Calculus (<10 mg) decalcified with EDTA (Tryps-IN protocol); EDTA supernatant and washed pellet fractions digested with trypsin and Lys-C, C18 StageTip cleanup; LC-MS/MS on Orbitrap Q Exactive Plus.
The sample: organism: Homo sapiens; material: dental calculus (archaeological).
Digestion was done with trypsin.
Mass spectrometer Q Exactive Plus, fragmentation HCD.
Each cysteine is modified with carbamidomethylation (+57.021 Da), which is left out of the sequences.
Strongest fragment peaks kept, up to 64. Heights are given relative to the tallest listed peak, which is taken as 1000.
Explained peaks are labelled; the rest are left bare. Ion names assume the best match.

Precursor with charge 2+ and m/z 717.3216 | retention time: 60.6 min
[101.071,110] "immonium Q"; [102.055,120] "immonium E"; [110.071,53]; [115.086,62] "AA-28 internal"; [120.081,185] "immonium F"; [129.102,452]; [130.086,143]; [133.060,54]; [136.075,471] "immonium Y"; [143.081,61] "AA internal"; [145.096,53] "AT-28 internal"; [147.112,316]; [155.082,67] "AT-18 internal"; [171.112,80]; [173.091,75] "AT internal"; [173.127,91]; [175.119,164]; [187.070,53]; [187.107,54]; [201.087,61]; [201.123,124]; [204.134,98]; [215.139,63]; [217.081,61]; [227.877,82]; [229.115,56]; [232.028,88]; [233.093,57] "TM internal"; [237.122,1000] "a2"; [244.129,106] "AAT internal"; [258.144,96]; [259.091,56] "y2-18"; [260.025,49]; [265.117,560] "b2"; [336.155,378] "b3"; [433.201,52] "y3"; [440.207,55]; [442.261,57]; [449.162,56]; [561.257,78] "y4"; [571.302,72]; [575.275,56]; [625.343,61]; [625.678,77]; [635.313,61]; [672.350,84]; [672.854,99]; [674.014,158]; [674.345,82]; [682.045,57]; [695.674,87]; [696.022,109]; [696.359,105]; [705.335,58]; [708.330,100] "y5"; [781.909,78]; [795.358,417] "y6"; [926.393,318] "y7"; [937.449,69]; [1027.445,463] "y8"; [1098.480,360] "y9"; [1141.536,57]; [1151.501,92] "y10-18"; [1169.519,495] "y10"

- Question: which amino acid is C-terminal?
  Residue: glutamate (E).

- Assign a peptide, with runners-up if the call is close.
  TYAATMSFQREE 99%

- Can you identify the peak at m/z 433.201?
  At m/z 433.201: y3, corresponding to the last 3 residues (REE), charge 1+.

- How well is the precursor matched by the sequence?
  A theoretical m/z of 717.3219 puts the error at -0.4 ppm.